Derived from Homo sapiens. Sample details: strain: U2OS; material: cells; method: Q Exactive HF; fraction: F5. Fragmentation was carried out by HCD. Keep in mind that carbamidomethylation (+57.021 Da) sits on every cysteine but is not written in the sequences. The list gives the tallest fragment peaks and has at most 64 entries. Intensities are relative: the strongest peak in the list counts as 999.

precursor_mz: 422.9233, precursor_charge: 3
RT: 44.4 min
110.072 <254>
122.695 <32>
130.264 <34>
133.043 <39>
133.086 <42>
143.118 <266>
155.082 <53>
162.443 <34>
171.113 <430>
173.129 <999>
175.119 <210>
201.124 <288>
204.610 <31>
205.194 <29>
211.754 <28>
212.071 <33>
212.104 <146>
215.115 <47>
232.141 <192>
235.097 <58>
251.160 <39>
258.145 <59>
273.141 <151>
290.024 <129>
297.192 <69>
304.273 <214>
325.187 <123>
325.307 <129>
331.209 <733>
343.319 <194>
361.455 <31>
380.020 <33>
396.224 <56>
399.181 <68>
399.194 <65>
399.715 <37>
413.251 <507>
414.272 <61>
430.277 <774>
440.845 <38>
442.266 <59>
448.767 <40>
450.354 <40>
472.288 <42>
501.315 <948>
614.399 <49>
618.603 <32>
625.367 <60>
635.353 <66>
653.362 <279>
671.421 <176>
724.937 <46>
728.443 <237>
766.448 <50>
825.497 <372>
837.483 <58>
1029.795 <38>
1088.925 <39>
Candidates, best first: {"SLGLAPGGLAVVGR": "99%"}
Chemical formula: C56H99N17O16; Explained intensity: 79%; Bond coverage: 12 of 13; Protein's organism: Homo sapiens
Identified fragments: internal LG-CO 143.12 | internal PG 155.08 | internal LG 171.11 | a2 173.13 | y1 175.12 | b2 201.12 | internal PGG 212.10 | y2-NH3 215.12 | y2 232.14 | y5++ 251.16 | b3 258.15 | internal PGGL 325.19 | y3 331.21 | internal PGGLA 396.22 | y9++ 413.25 | a5 414.27 | y4 430.28 | b5 442.27 | y10++ 448.77 | y5 501.32 | y6 614.40 | a8 625.37 | b8-H2O 635.35 | b8 653.36 | y7 671.42 | y8 728.44 | b9 766.45 | y9 825.50 | b10 837.48